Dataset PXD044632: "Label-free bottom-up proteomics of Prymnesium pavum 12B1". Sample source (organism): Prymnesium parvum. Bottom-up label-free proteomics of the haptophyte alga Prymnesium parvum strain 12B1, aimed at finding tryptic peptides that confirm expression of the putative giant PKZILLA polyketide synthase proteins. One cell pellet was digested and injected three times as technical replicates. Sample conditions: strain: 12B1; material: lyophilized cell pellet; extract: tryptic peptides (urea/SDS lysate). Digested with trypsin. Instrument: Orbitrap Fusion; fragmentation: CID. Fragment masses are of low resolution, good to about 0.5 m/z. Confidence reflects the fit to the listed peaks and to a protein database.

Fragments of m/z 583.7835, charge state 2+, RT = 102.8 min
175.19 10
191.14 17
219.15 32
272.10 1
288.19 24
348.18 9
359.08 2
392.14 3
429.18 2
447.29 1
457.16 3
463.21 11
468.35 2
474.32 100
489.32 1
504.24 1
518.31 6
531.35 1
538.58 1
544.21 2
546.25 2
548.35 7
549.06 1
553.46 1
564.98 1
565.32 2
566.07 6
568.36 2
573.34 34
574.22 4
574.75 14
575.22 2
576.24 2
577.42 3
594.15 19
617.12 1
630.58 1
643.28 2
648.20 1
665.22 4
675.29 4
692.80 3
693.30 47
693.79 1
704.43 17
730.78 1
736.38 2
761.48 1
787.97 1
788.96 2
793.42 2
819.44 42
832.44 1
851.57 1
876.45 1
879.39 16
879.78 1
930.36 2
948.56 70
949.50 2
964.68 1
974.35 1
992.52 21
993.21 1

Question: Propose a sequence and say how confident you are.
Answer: {"AFEDMVWLR": "99%"}

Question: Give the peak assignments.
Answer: 175.19: y1, 191.14: a2, 219.15: b2, 288.19: y2, 348.18: b3, 463.21: b4, 474.32: y3, 548.35: y8++, 573.34: y4, 574.22: y4 iso1, 574.75: prec-H2O++, 594.15: b5, 665.22: a6, 675.29: b6-H2O, 693.30: b6, 704.43: y5, 819.44: y6, 879.39: b7, 930.36: y7-H2O, 948.56: y7, 949.50: y7 iso1, 992.52: b8

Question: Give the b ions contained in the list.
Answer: b2, b3, b4, b5, b6, b7 and b8.

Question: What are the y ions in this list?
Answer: y1, y2, y3, y4, y5, y6, y7 and y8.

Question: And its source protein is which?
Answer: Uncharacterized protein (AB1Y20_006577, A0AB34IY60), residues 99 to 107.